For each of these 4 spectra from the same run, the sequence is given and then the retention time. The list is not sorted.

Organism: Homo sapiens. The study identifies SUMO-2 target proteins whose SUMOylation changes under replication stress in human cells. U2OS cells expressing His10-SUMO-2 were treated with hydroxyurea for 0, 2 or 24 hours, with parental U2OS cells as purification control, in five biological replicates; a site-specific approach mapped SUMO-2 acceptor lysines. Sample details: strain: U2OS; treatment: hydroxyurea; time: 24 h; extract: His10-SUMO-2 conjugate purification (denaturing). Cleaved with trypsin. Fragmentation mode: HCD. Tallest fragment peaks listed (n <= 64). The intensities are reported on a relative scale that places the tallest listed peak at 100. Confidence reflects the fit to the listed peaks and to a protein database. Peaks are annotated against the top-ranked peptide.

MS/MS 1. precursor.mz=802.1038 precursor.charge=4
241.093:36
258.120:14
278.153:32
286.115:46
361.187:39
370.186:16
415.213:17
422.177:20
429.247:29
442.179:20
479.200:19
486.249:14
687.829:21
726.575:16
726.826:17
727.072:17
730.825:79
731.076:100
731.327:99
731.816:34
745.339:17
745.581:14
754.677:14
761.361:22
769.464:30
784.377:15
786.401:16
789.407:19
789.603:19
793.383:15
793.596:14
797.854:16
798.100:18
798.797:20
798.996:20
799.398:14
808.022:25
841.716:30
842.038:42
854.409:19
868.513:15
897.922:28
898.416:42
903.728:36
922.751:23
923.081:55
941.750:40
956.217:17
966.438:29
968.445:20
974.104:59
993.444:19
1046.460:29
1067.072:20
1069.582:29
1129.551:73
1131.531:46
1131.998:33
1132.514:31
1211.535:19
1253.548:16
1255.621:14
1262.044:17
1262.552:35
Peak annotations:
m/z 278.153: y2
m/z 415.213: y3
m/z 486.249: y4
m/z 687.829: y11^2+
m/z 761.361: y12^2+
m/z 854.409: y13^2+
m/z 897.922: y14^2+
m/z 966.438: y15^2+
m/z 1046.460: y16^2+
m/z 1131.531: y18^2+
m/z 754.677: y18^3+
m/z 1211.535: y19^2+
m/z 808.022: y19^3+
m/z 1262.044: y20^2+
m/z 841.716: y20^3+
m/z 903.728: y21^3+
m/z 922.751: y22^3+
m/z 941.750: y23^3+
m/z 974.104: y24^3+
m/z 286.115: b5
m/z 1253.548: y20-NH3^2+
m/z 422.177: b7-H2O
m/z 479.200: b8-H2O
m/z 258.120: a5
m/z 797.854: p-NH3^4+
m/z 798.100: p-NH3^4+ isotope
m/z 898.416: y14^2+ isotope
m/z 923.081: y22^3+ isotope
m/z 1262.552: y20^2+ isotope
Interpretation: GGGGGPGGWTC[+57.0215]GLC[+57.0215]HSWFPERDEYVAHMK
Conf.: very high, 99%
Other possibilities: none
Recorded at 65.2 min

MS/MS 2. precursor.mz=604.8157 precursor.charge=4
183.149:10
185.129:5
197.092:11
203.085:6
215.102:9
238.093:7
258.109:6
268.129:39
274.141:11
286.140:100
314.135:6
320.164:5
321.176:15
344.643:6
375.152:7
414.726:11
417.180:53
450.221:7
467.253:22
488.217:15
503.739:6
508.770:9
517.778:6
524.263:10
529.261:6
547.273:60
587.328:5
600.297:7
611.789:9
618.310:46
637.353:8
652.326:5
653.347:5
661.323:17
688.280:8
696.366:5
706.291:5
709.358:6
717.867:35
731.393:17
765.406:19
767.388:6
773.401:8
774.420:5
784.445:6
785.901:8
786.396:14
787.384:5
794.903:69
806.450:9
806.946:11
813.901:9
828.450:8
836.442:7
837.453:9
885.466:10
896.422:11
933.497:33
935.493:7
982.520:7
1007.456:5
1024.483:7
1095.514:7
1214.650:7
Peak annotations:
m/z 321.176: y3
m/z 450.221: y4
m/z 547.273: y5
m/z 274.141: y5^2+
m/z 618.310: y6
m/z 731.393: y7
m/z 828.450: y8
m/z 414.726: y8^2+
m/z 885.466: y9
m/z 982.520: y10
m/z 806.450: y15^2+
m/z 238.093: b2
m/z 375.152: b3
m/z 706.291: b6
m/z 611.789: b10^2+
m/z 661.323: b11^2+
m/z 717.867: b12^2+
m/z 794.903: b14^2+
m/z 935.493: b17^2+
m/z 529.261: y5-H2O
m/z 600.297: y6-H2O
m/z 688.280: b6-H2O
m/z 344.643: b6-H2O^2+
m/z 709.358: b12-NH3^2+
m/z 785.901: b14-H2O^2+
m/z 786.396: b14-NH3^2+
m/z 185.129: int. IA
m/z 314.135: int. PES
m/z 806.946: y15^2+ isotope
Interpretation: [+43.0058]-GHHTETVFNRVLPGPIAPESSK
Conf.: very high, 99%
Other possibilities: none
Recorded at 54.9 min

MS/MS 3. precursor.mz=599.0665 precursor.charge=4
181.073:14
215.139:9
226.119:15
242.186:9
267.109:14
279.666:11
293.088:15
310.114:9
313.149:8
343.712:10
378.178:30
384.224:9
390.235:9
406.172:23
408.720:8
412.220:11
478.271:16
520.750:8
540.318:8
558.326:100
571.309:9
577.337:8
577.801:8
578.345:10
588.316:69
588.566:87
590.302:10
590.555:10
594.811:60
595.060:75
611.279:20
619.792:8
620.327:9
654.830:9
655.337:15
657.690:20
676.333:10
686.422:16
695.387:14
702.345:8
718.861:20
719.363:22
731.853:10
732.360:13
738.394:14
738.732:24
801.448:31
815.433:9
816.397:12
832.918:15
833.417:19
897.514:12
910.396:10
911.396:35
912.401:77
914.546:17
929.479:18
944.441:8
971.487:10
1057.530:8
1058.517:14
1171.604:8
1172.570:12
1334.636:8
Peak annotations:
m/z 390.235: y4
m/z 558.326: y6
m/z 279.666: y6^2+
m/z 686.422: y7
m/z 343.712: y7^2+
m/z 801.448: y8
m/z 578.345: y11^2+
m/z 929.479: y17^2+
m/z 657.690: y18^3+
m/z 695.387: y19^3+
m/z 738.394: y20^3+
m/z 181.073: b1
m/z 310.114: b2
m/z 619.792: b10^2+
m/z 676.333: b11^2+
m/z 540.318: y6-H2O
m/z 897.514: y9-NH3
m/z 611.279: b10-NH3^2+
m/z 1334.636: b11-NH3
m/z 731.853: b12-NH3^2+
m/z 594.811: p-NH3^4+
m/z 313.149: int. PASG
m/z 384.224: int. KPAS
m/z 412.220: int. DKPA
m/z 595.060: p-NH3^4+ isotope
m/z 732.360: b12-NH3^2+ isotope
m/z 738.732: y20^3+ isotope
Interpretation: [+43.0058]-HELLNSTREDLQLDKPASGVK
Conf.: very high, 99%
Other possibilities: none
Recorded at 51.0 min

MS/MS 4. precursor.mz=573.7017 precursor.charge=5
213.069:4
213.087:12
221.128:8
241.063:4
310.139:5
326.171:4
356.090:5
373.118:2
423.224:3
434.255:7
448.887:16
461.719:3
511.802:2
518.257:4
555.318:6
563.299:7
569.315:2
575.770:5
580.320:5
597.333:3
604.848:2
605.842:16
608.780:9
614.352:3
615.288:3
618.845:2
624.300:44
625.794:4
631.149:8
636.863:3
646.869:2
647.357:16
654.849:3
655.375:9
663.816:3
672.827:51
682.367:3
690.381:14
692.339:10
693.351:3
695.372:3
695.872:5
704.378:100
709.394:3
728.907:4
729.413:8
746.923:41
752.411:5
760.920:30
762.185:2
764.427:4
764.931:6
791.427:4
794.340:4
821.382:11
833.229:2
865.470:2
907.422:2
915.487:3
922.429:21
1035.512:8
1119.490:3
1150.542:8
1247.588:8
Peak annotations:
m/z 434.255: y3
m/z 563.299: y4
m/z 692.339: y5
m/z 821.382: y6
m/z 922.429: y7
m/z 461.719: y7^2+
m/z 1035.512: y8
m/z 518.257: y8^2+
m/z 1150.542: y9
m/z 575.770: y9^2+
m/z 1247.588: y10
m/z 624.300: y10^2+
m/z 672.827: y11^2+
m/z 448.887: y11^3+
m/z 569.315: b9^2+
m/z 618.845: b10^2+
m/z 647.357: b11^2+
m/z 704.378: b12^2+
m/z 760.920: b13^2+
m/z 915.487: b16^2+
m/z 663.816: y11-H2O^2+
m/z 695.372: b12-H2O^2+
m/z 695.872: b12-NH3^2+
m/z 752.411: b13-NH3^2+
m/z 221.128: a2
m/z 213.087: int. PD
m/z 310.139: int. PPD
m/z 326.171: int. PDI
m/z 423.224: int. LPPD
Interpretation: TFTQRSRLFVGNLPPDITEEEMRK
Conf.: very high, 99%
Other possibilities: none
Recorded at 59.1 min